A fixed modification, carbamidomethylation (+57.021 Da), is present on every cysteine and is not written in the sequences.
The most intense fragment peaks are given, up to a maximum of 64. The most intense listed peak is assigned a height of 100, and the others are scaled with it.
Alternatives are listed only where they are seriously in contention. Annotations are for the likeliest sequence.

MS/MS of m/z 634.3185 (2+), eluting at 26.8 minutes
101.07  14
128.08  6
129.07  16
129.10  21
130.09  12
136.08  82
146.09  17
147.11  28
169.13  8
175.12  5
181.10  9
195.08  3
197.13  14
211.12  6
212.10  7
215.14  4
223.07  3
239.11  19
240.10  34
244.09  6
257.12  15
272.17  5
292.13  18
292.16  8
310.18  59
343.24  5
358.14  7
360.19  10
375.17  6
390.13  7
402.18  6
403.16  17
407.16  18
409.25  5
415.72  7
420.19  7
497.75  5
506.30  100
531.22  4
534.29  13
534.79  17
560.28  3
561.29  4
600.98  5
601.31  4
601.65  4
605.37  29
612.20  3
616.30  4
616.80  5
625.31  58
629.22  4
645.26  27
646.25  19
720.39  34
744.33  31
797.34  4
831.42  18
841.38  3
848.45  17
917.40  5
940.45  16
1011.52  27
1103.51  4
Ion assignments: y1+ +K (147.11) | y2+ +Y (310.18) | y3+ +V (409.25) | y4+ +P (506.30) | y5+ +V (605.37) | y6+ +D (720.39) | y7+ +Q (848.45) | y8+ +Y (1011.52) | b2+ +QQ (257.12) | b3+ +Y (420.19) | y1-H2O+ (129.10) | y1-NH3+ (130.09) | y2-H2O+ (292.16) | y7-NH3+ (831.42) | y7-H2O++ (415.72) | y8-NH3++ (497.75) | y9-H2O++ (561.29) | b2-H2O+ (239.11) | b2-NH3+ (240.10) | b3-H2O+ (402.18) | b3-NH3+ (403.16) | b4-NH3+ (531.22) | b5-H2O+ (645.26) | b5-NH3+ (646.25) | b6-H2O+ (744.33) | b7-H2O+ (841.38) | b8-H2O+ (940.45) | b9-H2O+ (1103.51) | a1+ (101.07) | precursor-H2O++ (625.31) | int. VP-CO (169.13) | int. VP (197.13) | int. QD (244.09) | int. QY (292.13) | int. PVY (360.19) | int. YQD (407.16) | Imm-Y (136.08)
Proposed sequence: QQYQDVPVYK
How sure: 99%
Mods: none | Chemical formula: C58H86N14O18 | Theoretical neutral mass: 1266.6245 Da | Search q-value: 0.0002 | Protein: Alveolin domain containing intermediate filament IMC10 (BN1205_025290, B6KJB9) | Protein positions: 184-193 | Protein's organism: Toxoplasma gondii | Neutral mass: 1266.622 Da

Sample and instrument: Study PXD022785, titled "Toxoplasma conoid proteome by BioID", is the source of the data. Derived from Toxoplasma gondii RH. Experimental condition: strain: RH Δku80 TATi; material: tachyzoites; treatment: biotin; dose: 150 µM; time: 24 h; medium: ED1 medium in human foreskin fibroblasts; extract: streptavidin pulldown. Protease for the digest: trypsin. Tandem mass spectra were obtained on Q Exactive.